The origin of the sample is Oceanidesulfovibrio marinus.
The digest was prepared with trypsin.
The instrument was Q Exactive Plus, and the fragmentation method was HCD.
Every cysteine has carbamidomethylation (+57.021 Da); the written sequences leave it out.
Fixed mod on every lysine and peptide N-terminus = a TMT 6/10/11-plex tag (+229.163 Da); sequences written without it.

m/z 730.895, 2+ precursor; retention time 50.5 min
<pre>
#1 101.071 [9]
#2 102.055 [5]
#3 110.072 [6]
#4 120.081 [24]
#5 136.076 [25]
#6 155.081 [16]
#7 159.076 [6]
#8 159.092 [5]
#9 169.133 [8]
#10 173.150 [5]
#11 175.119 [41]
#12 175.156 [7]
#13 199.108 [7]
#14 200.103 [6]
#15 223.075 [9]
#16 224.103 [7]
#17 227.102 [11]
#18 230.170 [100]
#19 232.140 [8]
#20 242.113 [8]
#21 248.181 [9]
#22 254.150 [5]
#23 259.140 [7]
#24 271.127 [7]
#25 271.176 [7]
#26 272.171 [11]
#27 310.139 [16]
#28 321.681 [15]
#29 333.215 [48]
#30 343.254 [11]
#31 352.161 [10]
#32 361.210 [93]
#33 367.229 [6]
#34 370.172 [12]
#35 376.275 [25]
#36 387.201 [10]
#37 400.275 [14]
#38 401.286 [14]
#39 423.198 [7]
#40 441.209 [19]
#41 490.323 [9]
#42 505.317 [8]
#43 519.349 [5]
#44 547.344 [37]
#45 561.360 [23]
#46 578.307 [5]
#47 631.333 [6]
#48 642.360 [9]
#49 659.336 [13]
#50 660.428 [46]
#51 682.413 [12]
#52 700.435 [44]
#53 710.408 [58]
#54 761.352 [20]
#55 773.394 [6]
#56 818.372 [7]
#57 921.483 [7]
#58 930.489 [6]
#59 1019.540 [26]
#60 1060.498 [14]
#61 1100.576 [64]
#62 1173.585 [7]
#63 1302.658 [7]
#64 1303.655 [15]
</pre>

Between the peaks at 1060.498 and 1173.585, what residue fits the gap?
Gap 113.087: leucine or isoleucine (L/I), residue mass 113.084.

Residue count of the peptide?
A total of 11 residues.

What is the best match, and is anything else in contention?
MPGMDGLELLR, 0.99

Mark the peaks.
102.055 [Imm-E]; 175.119 [y1]; 230.170 [cleaved tag]; 271.176 [y2-NH3]; 333.215 [a1]; 361.210 [b1]; 401.286 [y3]; 700.435 [y6]; 761.352 [b5]; 818.372 [b6]; 1060.498 [b8]; 1100.576 [y10]; 1173.585 [b9]

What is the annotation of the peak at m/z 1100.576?
Identity of m/z 1100.576: y10 - the last 10 residues (PGMDGLELLR), charge 1+.

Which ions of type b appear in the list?
b1, b5, b6, b8 and b9.

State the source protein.
Sigma-54-dependent Fis family transcriptional regulator (DQK91_12770, A0A6P1ZFT8), residues 63 to 73.